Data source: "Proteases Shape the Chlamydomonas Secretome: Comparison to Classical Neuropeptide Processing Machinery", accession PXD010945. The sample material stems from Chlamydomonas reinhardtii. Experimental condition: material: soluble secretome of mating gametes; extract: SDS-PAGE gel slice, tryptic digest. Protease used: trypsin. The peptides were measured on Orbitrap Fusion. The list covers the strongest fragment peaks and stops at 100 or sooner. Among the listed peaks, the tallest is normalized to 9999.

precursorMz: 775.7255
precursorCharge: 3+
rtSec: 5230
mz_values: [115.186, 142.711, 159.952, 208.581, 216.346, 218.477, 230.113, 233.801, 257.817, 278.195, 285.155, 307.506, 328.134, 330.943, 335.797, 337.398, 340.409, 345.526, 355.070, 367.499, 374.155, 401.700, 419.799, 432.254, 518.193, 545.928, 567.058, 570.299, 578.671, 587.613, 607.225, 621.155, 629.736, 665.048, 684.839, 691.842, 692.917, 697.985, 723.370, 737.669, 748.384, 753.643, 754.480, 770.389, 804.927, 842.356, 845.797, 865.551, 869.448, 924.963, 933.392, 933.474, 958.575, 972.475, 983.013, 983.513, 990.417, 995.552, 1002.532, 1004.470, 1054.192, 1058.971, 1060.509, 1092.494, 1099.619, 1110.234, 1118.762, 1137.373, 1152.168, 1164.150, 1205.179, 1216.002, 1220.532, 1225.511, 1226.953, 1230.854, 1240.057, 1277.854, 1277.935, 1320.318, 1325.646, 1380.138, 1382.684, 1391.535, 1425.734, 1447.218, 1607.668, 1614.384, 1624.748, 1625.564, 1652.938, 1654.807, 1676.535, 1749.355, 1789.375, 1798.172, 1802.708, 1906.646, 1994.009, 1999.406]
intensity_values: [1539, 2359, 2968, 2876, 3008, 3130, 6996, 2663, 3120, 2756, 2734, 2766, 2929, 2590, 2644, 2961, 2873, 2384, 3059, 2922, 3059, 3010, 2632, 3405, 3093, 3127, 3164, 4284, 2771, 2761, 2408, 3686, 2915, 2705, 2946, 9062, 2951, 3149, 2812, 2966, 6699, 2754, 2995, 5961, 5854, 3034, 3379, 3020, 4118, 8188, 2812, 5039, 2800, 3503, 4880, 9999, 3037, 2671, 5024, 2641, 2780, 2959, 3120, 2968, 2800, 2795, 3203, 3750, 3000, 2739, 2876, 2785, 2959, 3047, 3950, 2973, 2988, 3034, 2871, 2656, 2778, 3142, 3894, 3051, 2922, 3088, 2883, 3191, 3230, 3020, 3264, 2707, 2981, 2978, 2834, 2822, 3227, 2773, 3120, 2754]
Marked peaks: 230.113 = b3 | 570.299 = y10^2 | 691.842 = y13^2 | 748.384 = y14^2 | 804.927 = y15^2 | 869.448 = y16^2 | 924.963 = y17-NH3^2 | 933.474 = y17^2 | 983.013 = y18^2 | 983.513 = y18^2 M+1 | 1002.532 = y9 | 1325.646 = y12 | 1382.684 = y13
Proposed sequence: AASMVQELIGGEHANTSQVVQR (prob. 0.90)
Mods: none | Formula: C96H161N31O34S | Calculated monoisotopic mass: 2324.1543 Da | Precursor error: +0.2 ppm | Share of listed intensity explained: 23% | Order not shown by the fragments: A1-S3, G11-E12, A14-R22